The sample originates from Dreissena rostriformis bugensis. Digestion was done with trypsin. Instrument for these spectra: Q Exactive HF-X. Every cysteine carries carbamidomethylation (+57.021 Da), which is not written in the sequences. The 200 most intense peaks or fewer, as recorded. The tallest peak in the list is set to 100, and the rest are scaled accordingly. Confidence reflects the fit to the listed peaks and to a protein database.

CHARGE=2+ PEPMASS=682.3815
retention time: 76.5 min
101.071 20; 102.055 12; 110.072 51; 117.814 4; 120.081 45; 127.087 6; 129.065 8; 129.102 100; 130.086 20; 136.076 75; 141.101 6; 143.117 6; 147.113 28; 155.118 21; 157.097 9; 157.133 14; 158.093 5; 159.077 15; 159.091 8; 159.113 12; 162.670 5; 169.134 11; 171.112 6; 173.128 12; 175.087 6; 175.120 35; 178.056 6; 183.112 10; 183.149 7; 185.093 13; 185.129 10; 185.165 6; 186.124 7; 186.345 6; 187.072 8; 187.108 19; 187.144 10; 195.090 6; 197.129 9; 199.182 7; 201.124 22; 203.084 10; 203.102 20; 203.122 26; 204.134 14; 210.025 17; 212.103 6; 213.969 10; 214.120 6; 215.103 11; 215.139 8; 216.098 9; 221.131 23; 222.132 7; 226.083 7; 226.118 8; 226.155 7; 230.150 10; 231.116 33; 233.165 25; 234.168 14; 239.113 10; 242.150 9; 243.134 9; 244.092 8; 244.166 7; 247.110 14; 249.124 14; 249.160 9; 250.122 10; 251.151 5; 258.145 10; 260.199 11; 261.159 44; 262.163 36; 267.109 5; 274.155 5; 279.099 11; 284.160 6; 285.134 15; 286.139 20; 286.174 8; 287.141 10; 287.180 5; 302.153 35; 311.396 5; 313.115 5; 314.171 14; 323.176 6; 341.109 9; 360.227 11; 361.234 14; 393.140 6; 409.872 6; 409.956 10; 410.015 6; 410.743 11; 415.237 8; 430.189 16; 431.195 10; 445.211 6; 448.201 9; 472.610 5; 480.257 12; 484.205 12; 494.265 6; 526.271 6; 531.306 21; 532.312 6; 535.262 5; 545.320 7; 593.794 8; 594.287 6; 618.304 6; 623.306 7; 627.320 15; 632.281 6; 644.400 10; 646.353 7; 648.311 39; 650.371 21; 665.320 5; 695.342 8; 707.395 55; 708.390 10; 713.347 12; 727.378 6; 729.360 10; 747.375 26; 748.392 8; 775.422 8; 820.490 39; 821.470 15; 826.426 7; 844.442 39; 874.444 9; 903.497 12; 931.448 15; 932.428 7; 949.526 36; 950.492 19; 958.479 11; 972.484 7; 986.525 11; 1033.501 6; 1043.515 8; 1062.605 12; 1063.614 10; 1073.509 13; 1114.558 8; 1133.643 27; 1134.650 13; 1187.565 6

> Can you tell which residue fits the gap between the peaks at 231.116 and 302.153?
A gap of 71.037 fits alanine (A), residue mass 71.037.

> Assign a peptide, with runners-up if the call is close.
1. VMALELGPHQIR, 99%

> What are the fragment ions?
175.120 → y1 +R
650.371 → y5
707.395 → y6 +G
410.743 → y7²⁺ +L
949.526 → y8 +E
1062.605 → y9 +L
1133.643 → y10 +A
231.116 → b2 +VM
302.153 → b3 +A
415.237 → b4 +L
158.093 → y1-NH3
526.271 → b5-H2O
203.122 → a2
274.155 → a3
314.171 → int(ALE)
445.211 → int(MALE)
101.071 → Imm-Q
102.055 → Imm-E
110.072 → Imm-H
1063.614 → y9 isotope
1134.650 → y10 isotope

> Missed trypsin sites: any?
Missed cleavages: none.

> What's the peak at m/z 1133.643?
The ion observed at m/z 1133.643 is y10. It represents the last 10 residues (ALELGPHQIR), charge 1+.

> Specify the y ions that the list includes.
y1, y5, y6, y7, y8, y9 and y10.

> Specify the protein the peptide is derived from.
Ketoreductase domain-containing protein (DPMN_026011, A0A9D4LRR3, Dreissena polymorpha), residues 162 to 173.